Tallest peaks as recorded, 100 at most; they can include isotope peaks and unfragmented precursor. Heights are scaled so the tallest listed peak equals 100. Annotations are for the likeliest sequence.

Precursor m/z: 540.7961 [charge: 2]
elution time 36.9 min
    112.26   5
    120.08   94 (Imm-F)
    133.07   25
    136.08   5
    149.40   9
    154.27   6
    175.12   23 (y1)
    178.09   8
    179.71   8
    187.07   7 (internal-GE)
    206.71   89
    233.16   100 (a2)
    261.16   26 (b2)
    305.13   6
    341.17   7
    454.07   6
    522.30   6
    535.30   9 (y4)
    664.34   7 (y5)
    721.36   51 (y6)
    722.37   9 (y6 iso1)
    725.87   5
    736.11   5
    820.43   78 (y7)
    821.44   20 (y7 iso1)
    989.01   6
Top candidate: FIVGEFVNR, 99%
Mods: none
Theoretical neutral mass: 1079.5764 Da
Error: +1.2 ppm
From protein: 2-oxoglutarate synthase (PFDSM3638_08895, A0A5C0XRJ1)
Location: 251-259
Species: Pyrococcus furiosus
Precursor neutral mass: 1079.578 Da
Residues the ladder does not order: F1-I2, F6-N8

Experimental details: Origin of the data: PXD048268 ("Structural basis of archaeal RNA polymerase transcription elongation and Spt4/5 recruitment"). The sample derives from Pyrococcus furiosus. Structure-function study of archaeal RNA polymerase and Spt4/5 in Pyrococcus furiosus. Affinity purification-mass spectrometry compared His-tagged RNA polymerase (rpoD-tagged strain) pulldowns with a His-tag-only control strain to identify interacting proteins, four replicates each. Sample conditions: strain: HisOnly; material: His-tag affinity eluate from cell lysate; genotype: plasmid expressing 6xHis-tag only; treatment: pulldown bait: His-tag only (control); time: 12 hours growth; medium: half-strength SME with yeast extract, peptone, pyruvate; setting: 95 °C, anaerobic. For digestion, trypsin was used. MS instrument: Q Exactive HF.